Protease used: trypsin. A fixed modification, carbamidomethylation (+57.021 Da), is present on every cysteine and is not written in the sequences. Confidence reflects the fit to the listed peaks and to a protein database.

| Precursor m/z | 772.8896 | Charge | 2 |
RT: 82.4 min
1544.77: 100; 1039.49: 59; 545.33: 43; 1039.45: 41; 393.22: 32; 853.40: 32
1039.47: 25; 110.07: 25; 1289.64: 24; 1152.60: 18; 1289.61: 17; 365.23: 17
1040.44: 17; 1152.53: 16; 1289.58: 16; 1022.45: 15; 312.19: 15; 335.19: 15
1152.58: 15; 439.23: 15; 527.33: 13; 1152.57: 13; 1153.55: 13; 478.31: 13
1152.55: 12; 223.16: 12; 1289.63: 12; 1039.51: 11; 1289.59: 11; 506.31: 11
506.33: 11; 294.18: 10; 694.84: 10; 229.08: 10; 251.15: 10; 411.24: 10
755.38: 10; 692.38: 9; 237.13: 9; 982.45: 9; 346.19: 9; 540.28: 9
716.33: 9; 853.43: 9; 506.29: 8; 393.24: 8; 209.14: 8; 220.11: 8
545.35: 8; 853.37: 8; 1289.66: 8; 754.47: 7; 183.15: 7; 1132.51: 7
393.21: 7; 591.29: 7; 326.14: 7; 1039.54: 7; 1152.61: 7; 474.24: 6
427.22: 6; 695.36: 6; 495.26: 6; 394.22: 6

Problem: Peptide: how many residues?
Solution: 14 residues long.

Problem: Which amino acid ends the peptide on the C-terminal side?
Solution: R, that is, arginine.

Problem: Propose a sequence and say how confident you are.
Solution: GVVHIGEHQNQNGR
How sure: 90%

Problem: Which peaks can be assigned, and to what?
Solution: 110.07 H immonium, 346.19 y3, 393.22 b4, 474.24 y4, 478.31 a5, 506.31 b5, 545.33 b6-H2O, 591.29 b11-H2O^2, 692.38 b7, 694.84 y12^2, 716.33 y6, 853.40 y7, 982.45 y8, 1022.45 y9-NH3, 1039.47 y9, 1152.55 y10, 1289.61 y11, 1544.77 prec

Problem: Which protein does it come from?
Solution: tRNA uridine 5-carboxymethylaminomethyl modification enzyme MnmG (mnmG, P56138, Helicobacter pylori), residues 159 to 172.

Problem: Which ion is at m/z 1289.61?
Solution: That peak, m/z 1289.61, is y11: the last 11 residues (HIGEHQNQNGR), charge 1+.

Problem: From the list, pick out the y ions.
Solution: y3, y4, y6, y7, y8, y9, y10, y11 and y12.

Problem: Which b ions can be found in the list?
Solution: b4, b5 and b7.